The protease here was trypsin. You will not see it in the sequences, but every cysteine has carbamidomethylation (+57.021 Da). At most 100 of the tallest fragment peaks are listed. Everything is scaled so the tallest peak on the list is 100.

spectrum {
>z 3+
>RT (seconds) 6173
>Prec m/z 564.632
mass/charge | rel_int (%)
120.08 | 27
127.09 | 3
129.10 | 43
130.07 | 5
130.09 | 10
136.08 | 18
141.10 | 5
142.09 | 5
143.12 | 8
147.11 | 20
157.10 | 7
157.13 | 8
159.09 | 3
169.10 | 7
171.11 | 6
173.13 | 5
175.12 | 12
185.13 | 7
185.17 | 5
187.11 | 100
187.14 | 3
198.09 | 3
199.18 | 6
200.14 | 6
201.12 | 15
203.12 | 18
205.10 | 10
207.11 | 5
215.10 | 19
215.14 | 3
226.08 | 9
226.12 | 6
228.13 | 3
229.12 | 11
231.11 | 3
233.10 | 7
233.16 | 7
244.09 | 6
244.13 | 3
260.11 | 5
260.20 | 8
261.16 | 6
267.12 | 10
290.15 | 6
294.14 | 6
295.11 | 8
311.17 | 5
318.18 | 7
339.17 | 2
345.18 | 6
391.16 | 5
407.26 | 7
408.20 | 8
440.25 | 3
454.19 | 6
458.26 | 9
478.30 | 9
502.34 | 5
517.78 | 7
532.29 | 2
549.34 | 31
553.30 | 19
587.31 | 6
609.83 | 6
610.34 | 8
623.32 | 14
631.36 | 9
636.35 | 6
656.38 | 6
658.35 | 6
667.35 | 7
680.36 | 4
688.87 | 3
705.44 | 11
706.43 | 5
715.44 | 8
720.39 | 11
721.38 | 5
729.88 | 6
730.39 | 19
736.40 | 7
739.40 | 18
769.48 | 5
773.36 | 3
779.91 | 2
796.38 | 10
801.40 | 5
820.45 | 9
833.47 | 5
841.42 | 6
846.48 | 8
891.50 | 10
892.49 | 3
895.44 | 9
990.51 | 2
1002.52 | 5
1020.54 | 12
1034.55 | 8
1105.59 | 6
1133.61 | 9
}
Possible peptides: {"DVTDKLEADGVAAFIK": 0.99}
Mods: none
Chemical formula: C75H122N18O26
Matched intensity: 45%
Bond coverage: 12 of 15
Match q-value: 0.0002
Ions assigned:
- 187.11: a2
- 129.10: y1-H2O
- 549.34: y5
- 120.08: imm. F
- 147.11: y1
- 215.10: b2
- 730.39: y14-H2O++
- 739.40: y14++
- 1020.54: y10
- 705.44: y7
- 891.50: y9
- 130.09: y1-NH3
- 458.26: internal-TDKL
- 820.45: y8
- 631.36: y12++
- 478.30: y4
- 260.20: y2
- 407.26: y3
- 345.18: internal-TDK
- 244.09: internal-ADG
- 290.15: internal-AAF
- 801.40: b7
- 1002.52: y10-H2O
- 680.36: y13-NH3++
- 228.13: internal-GVA
- 688.87: y13++